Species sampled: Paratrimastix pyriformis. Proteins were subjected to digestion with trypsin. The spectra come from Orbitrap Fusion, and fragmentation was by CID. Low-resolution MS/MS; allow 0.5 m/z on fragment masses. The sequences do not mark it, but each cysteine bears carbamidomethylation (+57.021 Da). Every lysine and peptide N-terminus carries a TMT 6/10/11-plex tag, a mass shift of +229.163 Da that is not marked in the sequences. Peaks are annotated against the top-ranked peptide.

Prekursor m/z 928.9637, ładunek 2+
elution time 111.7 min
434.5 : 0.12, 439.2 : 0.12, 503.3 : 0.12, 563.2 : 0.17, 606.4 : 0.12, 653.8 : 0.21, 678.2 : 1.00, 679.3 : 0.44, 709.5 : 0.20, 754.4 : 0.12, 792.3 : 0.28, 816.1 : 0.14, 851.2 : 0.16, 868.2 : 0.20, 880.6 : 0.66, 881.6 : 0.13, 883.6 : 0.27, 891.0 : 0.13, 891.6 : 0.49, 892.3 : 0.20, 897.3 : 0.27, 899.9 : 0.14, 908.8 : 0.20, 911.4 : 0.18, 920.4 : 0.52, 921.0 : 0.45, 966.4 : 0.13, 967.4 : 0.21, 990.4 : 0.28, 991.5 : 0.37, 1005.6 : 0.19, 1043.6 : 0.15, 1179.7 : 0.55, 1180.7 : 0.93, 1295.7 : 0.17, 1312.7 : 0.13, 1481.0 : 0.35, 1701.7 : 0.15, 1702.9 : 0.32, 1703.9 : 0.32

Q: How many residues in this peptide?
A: 14 amino acid residues.

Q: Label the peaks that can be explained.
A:
| m/z | ion |
|---|---|
| 434.5 | y7++ or b2 |
| 563.2 | b3 |
| 606.4 | y5 |
| 678.2 | b4 |
| 679.3 | b4 iso1 |
| 792.3 | b5 |
| 891.6 | b6 |
| 920.4 | p-H2O++ |
| 966.4 | y8 |
| 990.4 | b7 |
| 1179.7 | y10 |

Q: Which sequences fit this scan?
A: GFEDNVVFNSCLAR
Probability: 0.99

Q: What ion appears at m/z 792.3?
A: The identity of the m/z 792.3 peak is b5: the first 5 residues (GFEDN), charge 1+.

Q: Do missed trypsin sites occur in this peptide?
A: No site was missed.

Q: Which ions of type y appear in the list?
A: y5, y8 and y10.

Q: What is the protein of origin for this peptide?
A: Histidine ammonia-lyase (PAPYR_117, A0ABQ8UWS1), residues 850 to 863.